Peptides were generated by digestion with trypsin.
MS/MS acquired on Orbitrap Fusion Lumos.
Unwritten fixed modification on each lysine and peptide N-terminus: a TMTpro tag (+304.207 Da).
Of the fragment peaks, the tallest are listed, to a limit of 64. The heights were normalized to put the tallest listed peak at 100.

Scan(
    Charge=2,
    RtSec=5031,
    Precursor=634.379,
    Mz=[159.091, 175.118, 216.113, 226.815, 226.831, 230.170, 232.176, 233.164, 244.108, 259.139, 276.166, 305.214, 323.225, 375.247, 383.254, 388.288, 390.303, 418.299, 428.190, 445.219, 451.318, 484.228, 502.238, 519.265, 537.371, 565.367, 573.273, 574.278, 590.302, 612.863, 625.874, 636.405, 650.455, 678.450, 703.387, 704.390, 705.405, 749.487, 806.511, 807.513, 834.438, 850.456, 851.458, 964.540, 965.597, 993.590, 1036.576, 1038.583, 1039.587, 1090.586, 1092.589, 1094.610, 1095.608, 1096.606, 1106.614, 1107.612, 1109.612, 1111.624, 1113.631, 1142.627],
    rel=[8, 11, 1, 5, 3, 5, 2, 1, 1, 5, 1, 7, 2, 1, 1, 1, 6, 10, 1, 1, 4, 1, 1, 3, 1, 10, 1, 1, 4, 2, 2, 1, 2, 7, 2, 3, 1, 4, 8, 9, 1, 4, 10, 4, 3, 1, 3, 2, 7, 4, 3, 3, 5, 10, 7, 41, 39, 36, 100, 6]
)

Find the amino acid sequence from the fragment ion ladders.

Precursor neutral mass is 1266.743 Da (m/z 634.379, charge state 2+).

From the C-terminus, the y series, with water plus one proton (19.018) as its origin:
y1 175.118: +156.100 = R
y2 276.166: +101.048 = T
y4 519.265: +243.099 = a mass that would fit D + Q, or E + N, or G + W
y5 590.302: +71.037 = A
y6 703.387: +113.085 = L/I
y7 850.456: +147.069 = F
Spacing between the final y ion and MH+: 417.29 = L/I with the terminal +304.21

Reading from the N-terminal end, the b series starts at a proton (1.007):
b1 418.299: +417.292 = L/I with the terminal +304.21
b2 565.367: +147.068 = F
b3 678.450: +113.083 = L/I
b4 749.487: +71.037 = A
b5 806.511: +57.024 = G
Last b -> MH+ - H2O (whole peptide): 443.23 = a stretch that the mass alone does not identify

Given the precursor mass, the b ion at 806.511 and the y ion at 276.166 break bonds that are 186.08 apart: W

The matching peptide is LFIAGWTR; 1266.741 Da is its calculated mass. These steps cannot tell L from I.

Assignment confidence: secure, 99%
Identified fragments: imm. W = 159.091 | y1+ = 175.118 | y2-NH3+ = 259.139 | y2+ = 276.166 | cleaved tag = 305.214 | a1+ = 390.303 | b1+ = 418.299 | y3-NH3+ = 445.219 | y4-NH3+ = 502.238 | y4+ = 519.265 | a2+ = 537.371 | b2+ = 565.367 | y5-NH3+ = 573.273 | y5+ = 590.302 | a3+ = 650.455 | b3+ = 678.450 | y6+ = 703.387 | b4+ = 749.487 | b5+ = 806.511 | y7+ = 850.456